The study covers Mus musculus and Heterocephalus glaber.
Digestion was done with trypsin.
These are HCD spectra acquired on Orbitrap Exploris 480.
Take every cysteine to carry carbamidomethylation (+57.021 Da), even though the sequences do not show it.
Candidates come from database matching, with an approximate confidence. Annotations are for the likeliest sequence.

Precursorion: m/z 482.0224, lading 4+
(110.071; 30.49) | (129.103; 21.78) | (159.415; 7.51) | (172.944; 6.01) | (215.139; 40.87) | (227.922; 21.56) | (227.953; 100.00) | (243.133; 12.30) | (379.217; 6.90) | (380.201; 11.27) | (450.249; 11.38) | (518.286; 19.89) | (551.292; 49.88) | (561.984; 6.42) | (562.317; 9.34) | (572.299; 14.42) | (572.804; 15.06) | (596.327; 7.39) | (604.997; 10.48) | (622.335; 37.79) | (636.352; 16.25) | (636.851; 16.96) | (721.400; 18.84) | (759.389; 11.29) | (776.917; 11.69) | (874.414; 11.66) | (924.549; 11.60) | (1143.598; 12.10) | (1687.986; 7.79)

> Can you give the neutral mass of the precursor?
1924.060 Da, the result of (m/z minus 1.00728) times 4.

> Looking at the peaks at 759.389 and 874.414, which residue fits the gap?
Gap: 115.025 | Match: aspartate (D) | Residue mass: 115.027

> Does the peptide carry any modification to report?
Modifications to report: none.

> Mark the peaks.
450.249 y4+
551.292 y5+
622.335 y6+
759.389 y7+
380.201 y7++
874.414 y8+
1143.598 y11+
572.299 y11++
636.352 y12++
721.400 y14++
243.133 b2+
776.917 y15-NH3++
215.139 a2+
110.071 imm H
572.804 y11++ M+1
636.851 y12++ M+1

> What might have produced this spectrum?
LELQGIKGLVDHATAFGR
Confidence: near certain, 99%

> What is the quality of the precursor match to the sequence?
We calculate m/z 482.0205, so the error is +3.9 ppm.

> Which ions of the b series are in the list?
b2.